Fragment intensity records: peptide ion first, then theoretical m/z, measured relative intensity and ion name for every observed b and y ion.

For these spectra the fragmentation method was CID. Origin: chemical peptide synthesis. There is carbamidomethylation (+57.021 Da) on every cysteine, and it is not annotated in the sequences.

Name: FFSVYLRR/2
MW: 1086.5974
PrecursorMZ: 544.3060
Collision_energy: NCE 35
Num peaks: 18
175.119 45 y1
295.144 39 b2
304.187 3 y4++
331.220 7 y2
353.722 10 y5++
382.176 25 b3
397.238 51 y6++
444.304 17 y3
457.250 3 b7++
470.772 34 y7++
481.245 3 b4
607.367 32 y4
644.308 3 b5
706.436 13 y5
757.392 3 b6
793.468 39 y6
913.493 100 b7
940.536 4 y7

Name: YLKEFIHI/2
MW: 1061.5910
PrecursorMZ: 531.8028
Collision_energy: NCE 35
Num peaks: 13
269.161 28 y2
277.155 19 b2
382.245 6 y3
393.729 53 y6++
405.250 4 b3
450.271 12 y7++
466.255 100 b7++
658.356 34 y5
681.361 5 b5
786.451 73 y6
794.445 28 b6
899.535 5 y7
931.504 5 b7

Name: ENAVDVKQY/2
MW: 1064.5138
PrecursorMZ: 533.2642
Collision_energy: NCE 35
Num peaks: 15
182.081 80 y1
244.093 2 b2
310.140 26 y2
376.203 1 y6++
411.721 9 y7++
414.198 2 b4
438.235 64 y3
442.727 100 b8++
468.743 4 y8++
628.294 15 b6
652.330 8 y5
756.389 15 b7
822.436 2 y7
884.447 88 b8
936.479 2 y8

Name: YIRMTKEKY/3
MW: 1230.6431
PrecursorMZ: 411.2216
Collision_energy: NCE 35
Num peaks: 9
182.081 20 y1
310.176 10 y2
397.223 10 b6++
400.205 10 y6++
461.744 5 b7++
478.255 40 y7++
525.792 45 b8++
534.797 100 y8++
567.314 5 y4

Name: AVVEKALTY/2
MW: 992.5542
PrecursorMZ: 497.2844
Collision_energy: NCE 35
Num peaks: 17
171.113 24 b2
182.081 20 y1
270.181 11 b3
283.129 26 y2
396.213 3 y3
399.224 9 b4
406.747 7 b8++
412.232 88 y7++
461.766 4 y8++
467.250 4 y4
527.319 2 b5
595.345 13 y5
598.356 3 b6
711.440 31 b7
724.388 34 y6
812.488 33 b8
823.456 100 y7

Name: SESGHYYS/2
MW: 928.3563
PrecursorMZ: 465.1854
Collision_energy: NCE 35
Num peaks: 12
217.082 40 b2
269.113 5 y2
304.114 3 b3
357.148 2 y6++
412.664 1 b7++
421.669 2 y7++
432.177 4 y3
498.194 3 b5
569.235 1 y4
626.257 7 y5
661.258 5 b6
713.289 100 y6

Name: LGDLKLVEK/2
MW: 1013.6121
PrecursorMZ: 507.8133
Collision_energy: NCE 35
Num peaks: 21
147.113 4 y1
171.113 5 b2
276.155 9 y2
286.140 35 b3
308.705 1 y5++
365.247 26 y6++
370.239 1 b7++
375.224 11 y3
399.224 7 b4
422.761 45 y7++
434.761 2 b8++
451.271 100 y8++
488.308 36 y4
527.319 5 b5
616.403 28 y5
640.403 12 b6
729.487 33 y6
739.471 22 b7
844.514 13 y7
868.514 34 b8
901.535 18 y8

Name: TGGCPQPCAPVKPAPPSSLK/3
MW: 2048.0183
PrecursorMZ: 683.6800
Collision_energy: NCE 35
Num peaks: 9
376.129 10 b4
560.840 2 y11++
601.240 4 b6
724.900 25 y14++
788.929 2 y15++
796.456 3 y8
837.456 100 y16++
917.471 1 y17++
945.982 2 y18++